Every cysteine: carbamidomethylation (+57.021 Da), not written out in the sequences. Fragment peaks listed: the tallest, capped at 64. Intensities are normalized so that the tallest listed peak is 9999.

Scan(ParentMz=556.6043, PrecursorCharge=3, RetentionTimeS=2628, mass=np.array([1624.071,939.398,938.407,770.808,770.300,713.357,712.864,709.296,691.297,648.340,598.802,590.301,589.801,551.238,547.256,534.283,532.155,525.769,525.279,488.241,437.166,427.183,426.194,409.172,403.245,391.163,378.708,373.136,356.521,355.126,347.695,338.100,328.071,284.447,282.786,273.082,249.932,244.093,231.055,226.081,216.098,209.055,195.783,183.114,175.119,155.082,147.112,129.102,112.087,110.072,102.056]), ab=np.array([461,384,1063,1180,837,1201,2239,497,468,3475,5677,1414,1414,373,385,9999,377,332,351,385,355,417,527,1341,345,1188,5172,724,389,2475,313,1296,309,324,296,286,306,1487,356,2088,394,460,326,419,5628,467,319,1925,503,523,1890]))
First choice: ENEVEPVDARPAADR
Posterior probability: 90%
PTMs: none
Theoretical neutral mass: 1666.7911 Da
Mass error: -0.0 ppm
Backbone bonds with an ion: 6 of 14
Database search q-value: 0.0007
Neutral mass: 1666.791 Da
Stretches of unproven order: E1-N2, P6-D8, A9-D14
Fragment matches: 102.056 a(1), 112.087 immonium R-NH3, 175.119 y(1), 216.098 a(2), 226.081 b(2)-H2O, 244.093 b(2), 355.126 b(3)-H2O, 373.136 b(3), 378.708 y(7)++, 525.279 y(10)-H2O++, 525.769 y(10)-NH3++, 534.283 y(10)++, 589.801 y(11)-H2O++, 590.301 y(11)-H2O++ iso1, 598.802 y(11)++, 648.340 y(12)++, 712.864 y(13)++

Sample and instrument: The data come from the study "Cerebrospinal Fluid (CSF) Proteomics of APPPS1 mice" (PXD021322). Source organism: Mus musculus. Sample details: material: cerebrospinal fluid; time: adult. The proteins had been digested by trypsin. The instrument in this experiment was Q Exactive; ions were fragmented by HCD.